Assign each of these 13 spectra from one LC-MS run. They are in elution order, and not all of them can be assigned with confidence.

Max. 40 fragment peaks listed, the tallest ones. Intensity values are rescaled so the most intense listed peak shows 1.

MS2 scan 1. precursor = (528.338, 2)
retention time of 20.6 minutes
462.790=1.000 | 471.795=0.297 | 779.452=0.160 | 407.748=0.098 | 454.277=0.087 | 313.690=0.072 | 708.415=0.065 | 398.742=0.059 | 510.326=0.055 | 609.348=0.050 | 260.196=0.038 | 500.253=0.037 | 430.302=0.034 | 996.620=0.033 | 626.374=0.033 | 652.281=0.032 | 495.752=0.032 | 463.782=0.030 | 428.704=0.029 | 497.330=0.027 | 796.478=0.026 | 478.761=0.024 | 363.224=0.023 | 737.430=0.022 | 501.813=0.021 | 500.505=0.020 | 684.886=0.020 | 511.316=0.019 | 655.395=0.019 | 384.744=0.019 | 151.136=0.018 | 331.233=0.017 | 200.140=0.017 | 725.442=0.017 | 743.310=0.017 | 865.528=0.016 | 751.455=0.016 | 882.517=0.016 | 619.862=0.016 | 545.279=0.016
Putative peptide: RRIAEVAKL - 99%
Monoisotopic mass: 1054.6611 Da
Intensity explained: 65%
Interpreted peaks: y2+ 260.196, y3+ 331.233, y4+ 430.302, b4+ 497.330, b5+ 626.374, b5++ 313.690, b6+ 725.442, b6++ 363.224, b7+ 796.478, b7++ 398.742, b8++ 462.790, b5-NH3+ 609.348, b6-NH3+ 708.415, b7-NH3+ 779.452, b8-NH3++ 454.277, int. AK 200.140

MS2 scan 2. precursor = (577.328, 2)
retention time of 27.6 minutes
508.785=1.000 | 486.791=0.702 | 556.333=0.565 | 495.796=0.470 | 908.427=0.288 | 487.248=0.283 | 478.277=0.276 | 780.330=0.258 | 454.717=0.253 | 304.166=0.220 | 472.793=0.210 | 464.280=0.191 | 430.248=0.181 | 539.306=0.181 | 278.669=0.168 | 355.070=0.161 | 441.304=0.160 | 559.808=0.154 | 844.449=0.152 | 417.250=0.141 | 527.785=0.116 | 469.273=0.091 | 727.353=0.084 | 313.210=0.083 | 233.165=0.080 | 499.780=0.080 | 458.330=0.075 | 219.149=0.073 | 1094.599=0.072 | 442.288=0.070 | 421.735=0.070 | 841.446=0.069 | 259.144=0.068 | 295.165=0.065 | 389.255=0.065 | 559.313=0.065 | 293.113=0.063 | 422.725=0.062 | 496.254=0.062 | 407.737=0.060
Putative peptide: RRKDGVFLY - 99%
Monoisotopic mass: 1152.6404 Da
Intensity explained: 38%
Interpreted peaks: y2+ 295.165, y7+ 841.446, b2+ 313.210, b3+ 441.304, b4+ 556.333, b4++ 278.669, b7++ 430.248, b8++ 486.791, b4-NH3+ 539.306, b7-NH3++ 421.735, b8-NH3++ 478.277, int. GVF 304.166, int. GVFL 417.250

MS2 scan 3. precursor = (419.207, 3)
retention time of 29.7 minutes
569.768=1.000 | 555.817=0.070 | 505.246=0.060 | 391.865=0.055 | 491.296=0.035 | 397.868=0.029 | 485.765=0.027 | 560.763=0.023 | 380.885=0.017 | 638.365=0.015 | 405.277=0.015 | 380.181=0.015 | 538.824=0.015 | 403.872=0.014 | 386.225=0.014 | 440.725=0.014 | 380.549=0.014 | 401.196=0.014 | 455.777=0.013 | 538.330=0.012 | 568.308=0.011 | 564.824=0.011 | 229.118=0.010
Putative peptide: RRFQYEEEV - 90%
Monoisotopic mass: 1254.5993 Da
Intensity explained: 74%
Interpreted peaks: b6++ 440.725, b7++ 505.246, b8++ 569.768, y2-H2O+ 229.118, b8-H2O++ 560.763

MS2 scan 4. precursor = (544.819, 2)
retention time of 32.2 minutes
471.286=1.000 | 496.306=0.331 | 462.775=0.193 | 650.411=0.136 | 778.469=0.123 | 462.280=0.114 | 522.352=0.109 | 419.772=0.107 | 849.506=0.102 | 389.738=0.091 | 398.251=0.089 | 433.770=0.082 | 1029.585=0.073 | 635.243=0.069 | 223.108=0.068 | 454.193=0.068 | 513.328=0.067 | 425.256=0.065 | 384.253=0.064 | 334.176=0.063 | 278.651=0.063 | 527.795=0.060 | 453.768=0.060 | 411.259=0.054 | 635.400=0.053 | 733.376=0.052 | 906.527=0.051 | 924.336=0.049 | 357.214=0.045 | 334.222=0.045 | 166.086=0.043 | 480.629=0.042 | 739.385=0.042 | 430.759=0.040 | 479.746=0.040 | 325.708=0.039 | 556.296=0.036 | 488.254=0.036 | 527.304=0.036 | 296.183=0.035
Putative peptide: RRILQQAGF - 99%
Monoisotopic mass: 1087.6251 Da
Intensity explained: 32%
Interpreted peaks: y1+ 166.086, y2+ 223.108, b5++ 334.222, b6++ 398.251, b7++ 433.770, b8++ 462.280, b2-NH3+ 296.183, b4-NH3+ 522.352, b5-NH3+ 650.411, b5-NH3++ 325.708, b6-NH3+ 778.469, b6-NH3++ 389.738, b7-NH3+ 849.506, b7-NH3++ 425.256, b8-NH3+ 906.527, b8-NH3++ 453.768

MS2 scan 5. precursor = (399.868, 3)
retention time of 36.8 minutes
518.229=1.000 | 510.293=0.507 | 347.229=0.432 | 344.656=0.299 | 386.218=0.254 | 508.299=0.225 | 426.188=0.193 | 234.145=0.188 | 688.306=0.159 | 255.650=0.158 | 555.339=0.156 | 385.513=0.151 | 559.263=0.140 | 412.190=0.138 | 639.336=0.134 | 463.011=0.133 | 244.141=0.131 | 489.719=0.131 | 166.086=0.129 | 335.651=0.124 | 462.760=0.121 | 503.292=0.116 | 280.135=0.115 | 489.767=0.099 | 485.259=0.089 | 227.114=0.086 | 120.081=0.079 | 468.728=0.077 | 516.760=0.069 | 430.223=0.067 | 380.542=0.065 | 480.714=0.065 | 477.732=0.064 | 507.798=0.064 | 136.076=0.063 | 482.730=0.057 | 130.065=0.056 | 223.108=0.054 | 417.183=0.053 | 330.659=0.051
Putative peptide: SRWEEYISK - 99%
Monoisotopic mass: 1196.5826 Da
Intensity explained: 48%
Interpreted peaks: y2+ 234.145, y3+ 347.229, y4+ 510.293, y4++ 255.650, y5+ 639.336, y7++ 477.732, b2+ 244.141, b3+ 430.223, b4+ 559.263, b4++ 280.135, b5+ 688.306, b5++ 344.656, b6++ 426.188, b7++ 482.730, y7-H2O++ 468.728, b2-NH3+ 227.114, b5-H2O++ 335.651, b6-H2O++ 417.183, imm(Y) 136.076

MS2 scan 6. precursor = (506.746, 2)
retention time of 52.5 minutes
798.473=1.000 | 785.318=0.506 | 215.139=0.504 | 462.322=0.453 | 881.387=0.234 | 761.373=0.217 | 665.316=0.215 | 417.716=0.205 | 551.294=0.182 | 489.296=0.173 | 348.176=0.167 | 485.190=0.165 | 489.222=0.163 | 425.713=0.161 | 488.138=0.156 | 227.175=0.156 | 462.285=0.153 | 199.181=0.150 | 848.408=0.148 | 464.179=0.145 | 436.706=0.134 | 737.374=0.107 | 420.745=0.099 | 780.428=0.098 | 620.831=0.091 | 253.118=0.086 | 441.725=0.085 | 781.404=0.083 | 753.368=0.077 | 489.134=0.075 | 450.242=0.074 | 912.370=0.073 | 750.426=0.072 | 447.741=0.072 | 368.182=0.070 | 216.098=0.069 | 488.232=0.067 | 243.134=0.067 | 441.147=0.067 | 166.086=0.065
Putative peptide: TYIESASEL - 90%
Monoisotopic mass: 1011.4761 Da
Intensity explained: 11%
Interpreted peaks: y3+ 348.176, b6+ 665.316, b8+ 881.387, y2-H2O+ 243.134, y5-H2O+ 488.232

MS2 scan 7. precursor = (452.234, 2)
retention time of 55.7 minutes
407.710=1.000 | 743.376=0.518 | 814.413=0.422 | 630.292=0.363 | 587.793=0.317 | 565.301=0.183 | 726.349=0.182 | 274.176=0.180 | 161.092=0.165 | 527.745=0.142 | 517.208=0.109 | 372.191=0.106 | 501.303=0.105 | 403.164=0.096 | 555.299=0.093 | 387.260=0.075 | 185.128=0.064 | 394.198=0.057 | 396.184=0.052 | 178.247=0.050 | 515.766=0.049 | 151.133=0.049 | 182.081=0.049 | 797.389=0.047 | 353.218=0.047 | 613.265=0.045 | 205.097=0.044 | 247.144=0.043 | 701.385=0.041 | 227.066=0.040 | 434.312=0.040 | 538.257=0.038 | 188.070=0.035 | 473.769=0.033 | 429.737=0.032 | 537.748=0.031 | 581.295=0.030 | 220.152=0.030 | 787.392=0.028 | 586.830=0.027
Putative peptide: AMAENILAA - 99%
Monoisotopic mass: 902.4532 Da
Intensity explained: 48%
Interpreted peaks: y2+ 161.092, y3+ 274.176, y4+ 387.260, y5+ 501.303, y7+ 701.385, b4+ 403.164, b5+ 517.208, b6+ 630.292, b7+ 743.376, b8+ 814.413, b6-NH3+ 613.265, b7-NH3+ 726.349, b8-NH3+ 797.389, int. LA 185.128

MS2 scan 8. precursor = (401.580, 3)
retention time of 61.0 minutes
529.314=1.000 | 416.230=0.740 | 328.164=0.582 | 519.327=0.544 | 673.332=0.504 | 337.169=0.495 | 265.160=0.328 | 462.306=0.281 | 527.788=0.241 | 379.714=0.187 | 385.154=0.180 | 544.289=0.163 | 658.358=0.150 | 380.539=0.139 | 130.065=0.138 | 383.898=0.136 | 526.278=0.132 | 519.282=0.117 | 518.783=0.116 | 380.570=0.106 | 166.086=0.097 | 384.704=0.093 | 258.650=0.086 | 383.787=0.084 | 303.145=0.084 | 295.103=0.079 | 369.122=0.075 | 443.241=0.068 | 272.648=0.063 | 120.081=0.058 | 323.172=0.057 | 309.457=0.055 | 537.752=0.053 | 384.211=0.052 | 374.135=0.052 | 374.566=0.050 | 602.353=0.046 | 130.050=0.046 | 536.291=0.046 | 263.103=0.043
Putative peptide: KRILGLLENF - 60%
Interpreted peaks: y1+ 166.086, b8++ 462.306, b9++ 519.327, y2-NH3+ 263.103, y9-NH3++ 529.314, imm(F) 120.081
Looks chimeric with: KQWTEILHF (3+), giving y2+ 303.145, y3+ 416.230, b3+ 443.241, b4+ 544.289, y5+ 658.358, b5+ 673.332

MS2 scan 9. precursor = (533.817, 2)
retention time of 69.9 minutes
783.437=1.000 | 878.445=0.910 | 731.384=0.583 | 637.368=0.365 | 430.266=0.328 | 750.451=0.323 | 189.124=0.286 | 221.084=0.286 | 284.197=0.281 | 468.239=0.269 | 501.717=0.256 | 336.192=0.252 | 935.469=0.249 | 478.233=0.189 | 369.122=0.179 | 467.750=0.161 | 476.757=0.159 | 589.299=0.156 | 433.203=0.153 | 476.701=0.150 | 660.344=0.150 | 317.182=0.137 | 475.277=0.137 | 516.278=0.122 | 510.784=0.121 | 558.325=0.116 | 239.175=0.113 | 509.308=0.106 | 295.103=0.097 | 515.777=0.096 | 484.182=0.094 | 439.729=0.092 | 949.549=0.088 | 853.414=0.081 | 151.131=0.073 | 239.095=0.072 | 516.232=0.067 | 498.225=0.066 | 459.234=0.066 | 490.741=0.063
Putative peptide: GLLPQQIQAV - 99%
Monoisotopic mass: 1065.6182 Da
Intensity explained: 36%
Interpreted peaks: y2+ 189.124, y3+ 317.182, y4+ 430.266, y5+ 558.325, y7+ 783.437, b3+ 284.197, b5+ 509.308, b6+ 637.368, b7+ 750.451, b9+ 949.549
Looks chimeric with: RLFDQAFGL (2+), giving y3+ 336.192, b5+ 660.344, b6+ 731.384, b8+ 935.469

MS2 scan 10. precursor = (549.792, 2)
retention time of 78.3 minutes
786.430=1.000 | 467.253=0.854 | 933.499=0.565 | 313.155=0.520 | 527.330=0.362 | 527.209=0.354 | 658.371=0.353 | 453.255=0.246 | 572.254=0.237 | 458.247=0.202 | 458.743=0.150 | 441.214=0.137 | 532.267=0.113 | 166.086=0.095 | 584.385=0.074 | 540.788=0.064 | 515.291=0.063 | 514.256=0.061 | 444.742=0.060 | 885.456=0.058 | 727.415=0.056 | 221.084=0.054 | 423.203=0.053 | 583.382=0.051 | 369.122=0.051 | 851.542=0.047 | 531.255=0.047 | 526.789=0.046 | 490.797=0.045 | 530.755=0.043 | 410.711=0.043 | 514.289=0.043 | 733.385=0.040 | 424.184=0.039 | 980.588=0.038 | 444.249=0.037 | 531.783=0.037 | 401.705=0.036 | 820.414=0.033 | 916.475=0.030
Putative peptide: GRISIMQFF - 99%
Monoisotopic mass: 1097.5692 Da
Intensity explained: 73%
Interpreted peaks: y1+ 166.086, y2+ 313.155, y3+ 441.214, y4+ 572.254, y7+ 885.456, b5+ 527.330, b6+ 658.371, b7+ 786.430, b8+ 933.499, b8++ 467.253, y3-H2O+ 423.203, y3-NH3+ 424.184, b8-NH3+ 916.475, b8-H2O++ 458.247, b8-NH3++ 458.743, parent-H2O++ 540.788

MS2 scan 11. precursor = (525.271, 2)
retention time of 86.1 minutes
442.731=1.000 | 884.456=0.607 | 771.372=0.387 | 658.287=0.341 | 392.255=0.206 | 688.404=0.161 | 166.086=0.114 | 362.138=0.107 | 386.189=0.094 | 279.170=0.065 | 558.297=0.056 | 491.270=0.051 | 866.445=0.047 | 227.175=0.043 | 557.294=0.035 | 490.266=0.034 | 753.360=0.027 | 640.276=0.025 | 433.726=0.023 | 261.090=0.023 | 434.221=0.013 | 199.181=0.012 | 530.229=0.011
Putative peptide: METPAQLLF - 99%
Monoisotopic mass: 1048.5263 Da
Intensity explained: 63%
Interpreted peaks: y1+ 166.086, y2+ 279.170, y3+ 392.255, y6+ 688.404, b2+ 261.090, b3+ 362.138, b5+ 530.229, b6+ 658.287, b7+ 771.372, b8+ 884.456, b6-H2O+ 640.276, b7-H2O+ 753.360, b8-H2O+ 866.445, int. LL-CO 199.181, int. LL 227.175

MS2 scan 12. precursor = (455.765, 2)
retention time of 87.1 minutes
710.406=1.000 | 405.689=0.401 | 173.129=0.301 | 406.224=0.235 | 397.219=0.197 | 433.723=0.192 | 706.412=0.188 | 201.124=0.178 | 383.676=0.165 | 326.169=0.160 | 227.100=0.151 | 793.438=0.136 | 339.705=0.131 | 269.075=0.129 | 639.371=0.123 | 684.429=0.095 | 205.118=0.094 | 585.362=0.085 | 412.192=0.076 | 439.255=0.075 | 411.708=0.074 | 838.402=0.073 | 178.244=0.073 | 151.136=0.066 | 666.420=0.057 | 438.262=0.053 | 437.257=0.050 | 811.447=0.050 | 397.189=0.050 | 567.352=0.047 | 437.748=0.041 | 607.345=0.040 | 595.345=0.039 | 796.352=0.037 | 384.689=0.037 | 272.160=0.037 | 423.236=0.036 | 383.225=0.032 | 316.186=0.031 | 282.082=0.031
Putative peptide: PVLEPAVSV - 45%; [Gln->pyro-Glu]-QLTIPAVSV - 35%
More than one sequence is compatible with the scan.
Interpreted peaks, taking the likeliest candidate: y2+ 205.118, b4+ 439.255, b6+ 607.345, b7+ 706.412, b8+ 793.438

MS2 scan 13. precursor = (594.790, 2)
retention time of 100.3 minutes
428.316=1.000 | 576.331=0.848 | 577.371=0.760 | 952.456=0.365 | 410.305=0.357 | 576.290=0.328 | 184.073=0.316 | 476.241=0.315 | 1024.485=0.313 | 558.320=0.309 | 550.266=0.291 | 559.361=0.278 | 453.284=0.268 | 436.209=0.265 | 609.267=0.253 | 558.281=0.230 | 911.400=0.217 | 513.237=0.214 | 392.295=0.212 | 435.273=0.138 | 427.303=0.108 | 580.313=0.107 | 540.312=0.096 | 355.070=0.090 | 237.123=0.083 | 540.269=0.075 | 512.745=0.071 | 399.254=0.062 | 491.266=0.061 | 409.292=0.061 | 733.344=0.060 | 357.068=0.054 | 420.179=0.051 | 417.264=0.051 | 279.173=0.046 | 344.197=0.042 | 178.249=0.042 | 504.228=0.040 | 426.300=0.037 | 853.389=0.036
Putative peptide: FQFDAPFVFA - 90%
Monoisotopic mass: 1187.5651 Da
Intensity explained: 14%
Interpreted peaks: y2+ 237.123, y5+ 580.313, b5+ 609.267, b7+ 853.389, b8+ 952.456, y9-NH3+ 1024.485

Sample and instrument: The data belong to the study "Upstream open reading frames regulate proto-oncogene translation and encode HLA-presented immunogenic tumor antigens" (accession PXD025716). Sample species: Homo sapiens. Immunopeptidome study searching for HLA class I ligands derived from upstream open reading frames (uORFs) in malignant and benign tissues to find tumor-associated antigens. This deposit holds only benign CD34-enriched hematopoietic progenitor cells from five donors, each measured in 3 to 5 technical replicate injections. Conditions of this sample: material: CD34-enriched hematopoietic progenitor cells from mobilized blood; clinical group: benign (no hematological malignancy); extract: HLA class I peptides (W6/32 immunoaffinity); method: nano-LC-MS/MS, Orbitrap Fusion Lumos, CID, positive. Undigested sample; no protease applied. How were the ions fragmented? By CID.